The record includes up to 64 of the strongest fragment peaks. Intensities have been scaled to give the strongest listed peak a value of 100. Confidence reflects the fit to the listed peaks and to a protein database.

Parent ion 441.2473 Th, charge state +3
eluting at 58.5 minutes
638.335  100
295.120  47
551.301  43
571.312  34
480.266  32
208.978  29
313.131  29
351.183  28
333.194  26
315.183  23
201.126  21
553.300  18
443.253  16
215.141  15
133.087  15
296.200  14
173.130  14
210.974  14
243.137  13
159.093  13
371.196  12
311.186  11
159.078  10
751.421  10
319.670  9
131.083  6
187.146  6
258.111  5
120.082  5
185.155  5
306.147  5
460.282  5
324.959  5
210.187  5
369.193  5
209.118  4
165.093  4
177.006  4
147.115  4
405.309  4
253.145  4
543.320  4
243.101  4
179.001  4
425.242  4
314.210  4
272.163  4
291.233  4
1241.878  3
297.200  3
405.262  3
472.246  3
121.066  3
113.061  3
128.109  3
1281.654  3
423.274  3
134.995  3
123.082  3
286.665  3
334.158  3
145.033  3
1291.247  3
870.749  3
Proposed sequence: VTLEQISAFWK 99%
PTMs: none
Formula: C63H96N14O17
Calculated monoisotopic mass: 1320.7078 Da
Error: +9.3 ppm
Bonds covered: 9 of 10
From protein: Transmembrane protein C16orf54 (C16orf54, Q6UWD8)
Organism: Homo sapiens
Neutral mass: 1320.720 Da
Order taken from the database: V1-T2
Peak assignments: 120.082 immonium F, 131.083 SA-CO internal, 147.115 y1+, 159.078 SA internal, 159.093 immonium W, 173.130 a2+, 187.146 TL-CO internal, 201.126 b2+, 215.141 TL internal, 243.137 LE internal, 258.111 EQ internal, 272.163 ISA internal, 296.200 b3-H2O+, 306.147 SAF internal, 314.210 b3+, 315.183 y2-H2O+, 319.670 y5++, 333.194 y2+, 334.158 FW internal, 371.196 LEQ internal, 425.242 b4-H2O+, 443.253 b4+, 472.246 TLEQ internal, 480.266 y3+, 543.320 a5+, 551.301 y4+, 553.300 b5-H2O+, 571.312 b5+, 638.335 y5+, 751.421 y6+

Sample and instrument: The sample comes from Homo sapiens. Enzyme used for proteolysis: trypsin. The data were collected using HCD fragmentation.